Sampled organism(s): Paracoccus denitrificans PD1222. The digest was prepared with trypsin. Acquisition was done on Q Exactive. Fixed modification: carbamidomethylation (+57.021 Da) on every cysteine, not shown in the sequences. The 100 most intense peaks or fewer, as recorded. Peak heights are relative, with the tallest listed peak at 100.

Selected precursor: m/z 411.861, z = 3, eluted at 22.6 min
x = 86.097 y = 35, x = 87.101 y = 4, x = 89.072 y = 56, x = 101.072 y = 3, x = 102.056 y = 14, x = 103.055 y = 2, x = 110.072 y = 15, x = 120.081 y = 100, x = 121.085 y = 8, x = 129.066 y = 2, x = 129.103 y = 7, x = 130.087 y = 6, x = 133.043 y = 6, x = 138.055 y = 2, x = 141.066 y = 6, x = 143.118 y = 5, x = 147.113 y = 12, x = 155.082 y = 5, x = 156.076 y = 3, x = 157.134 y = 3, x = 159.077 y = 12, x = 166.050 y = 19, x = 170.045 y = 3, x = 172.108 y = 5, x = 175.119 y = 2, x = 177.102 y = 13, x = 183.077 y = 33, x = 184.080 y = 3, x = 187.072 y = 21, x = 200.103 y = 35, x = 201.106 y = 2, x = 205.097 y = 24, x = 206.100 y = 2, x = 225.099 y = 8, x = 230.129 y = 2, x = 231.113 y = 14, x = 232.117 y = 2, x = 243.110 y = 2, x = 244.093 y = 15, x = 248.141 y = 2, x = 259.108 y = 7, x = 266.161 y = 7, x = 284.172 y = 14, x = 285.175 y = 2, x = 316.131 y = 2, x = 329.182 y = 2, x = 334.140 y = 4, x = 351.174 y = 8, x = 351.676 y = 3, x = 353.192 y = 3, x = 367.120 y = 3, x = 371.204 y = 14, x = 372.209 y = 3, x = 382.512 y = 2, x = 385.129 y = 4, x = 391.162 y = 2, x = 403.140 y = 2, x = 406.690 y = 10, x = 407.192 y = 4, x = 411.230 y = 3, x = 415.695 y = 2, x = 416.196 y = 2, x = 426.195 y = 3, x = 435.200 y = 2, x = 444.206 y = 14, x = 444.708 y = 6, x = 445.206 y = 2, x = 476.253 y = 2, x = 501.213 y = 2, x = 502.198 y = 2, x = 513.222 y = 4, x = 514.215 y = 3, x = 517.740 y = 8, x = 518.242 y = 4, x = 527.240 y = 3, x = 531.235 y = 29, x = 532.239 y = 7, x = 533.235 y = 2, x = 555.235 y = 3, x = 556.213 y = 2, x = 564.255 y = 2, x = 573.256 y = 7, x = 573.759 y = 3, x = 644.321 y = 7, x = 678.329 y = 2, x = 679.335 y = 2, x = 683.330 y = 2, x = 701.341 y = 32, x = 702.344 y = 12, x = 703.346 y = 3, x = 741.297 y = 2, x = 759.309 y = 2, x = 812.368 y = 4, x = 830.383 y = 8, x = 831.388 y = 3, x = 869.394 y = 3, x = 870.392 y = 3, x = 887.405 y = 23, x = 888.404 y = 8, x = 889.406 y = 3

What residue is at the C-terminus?
Lysine (K).

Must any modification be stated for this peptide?
No, none to report.

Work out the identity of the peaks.
* 86.097 = immonium L/I
* 87.101 = immonium L/I 13C
* 101.072 = immonium Q
* 102.056 = immonium E
* 110.072 = immonium H
* 120.081 = immonium F
* 121.085 = immonium F 13C
* 129.103 = y1-H2O
* 130.087 = y1-NH3
* 133.043 = immonium C(cam)
* 147.113 = y1
* 159.077 = internal GE-CO
* 172.108 = a2
* 177.102 = y3-H2O²⁺
* 183.077 = b2-NH3
* 184.080 = b2-NH3 13C
* 187.072 = internal GE
* 200.103 = b2
* 201.106 = b2 13C
* 205.097 = internal FG
* 206.100 = internal FG 13C
* 225.099 = internal SH
* 244.093 = internal GEG
* 266.161 = y2-H2O
* 284.172 = y2
* 285.175 = y2 13C
* 316.131 = internal FGE-H2O
* 334.140 = internal FGE
* 351.174 = y6²⁺
* 351.676 = y6²⁺ 13C
* 353.192 = y3-H2O
* 367.120 = internal CSH-H2O
* 371.204 = y3
* 372.209 = y3 13C
* 385.129 = internal CSH
* 391.162 = internal FGEG
* 406.690 = y7-H2O²⁺
* 407.192 = y7-H2O²⁺ 13C
* 415.695 = y7²⁺
* 416.196 = y7²⁺ 13C
* 435.200 = y8-H2O²⁺
* 444.206 = y8²⁺
* 444.708 = y8²⁺ 13C
* 445.206 = y8²⁺ 13C2
* 513.222 = y4-H2O
* 517.740 = y9²⁺
* 518.242 = y9²⁺ 13C
* 531.235 = y4
* 532.239 = y4 13C
* 533.235 = b5
* 573.256 = y10-NH3²⁺
* 573.759 = y10-NH3²⁺ 13C
* 644.321 = y5
* 683.330 = y6-H2O
* 701.341 = y6
* 702.344 = y6 13C
* 703.346 = y6 13C2
* 812.368 = y7-H2O
* 830.383 = y7
* 831.388 = y7 13C
* 869.394 = y8-H2O
* 870.392 = y8-H2O 13C
* 887.405 = y8
* 888.404 = y8 13C
* 889.406 = y8 13C2

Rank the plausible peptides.
AQFGEGLCSHK
Certainty: 99%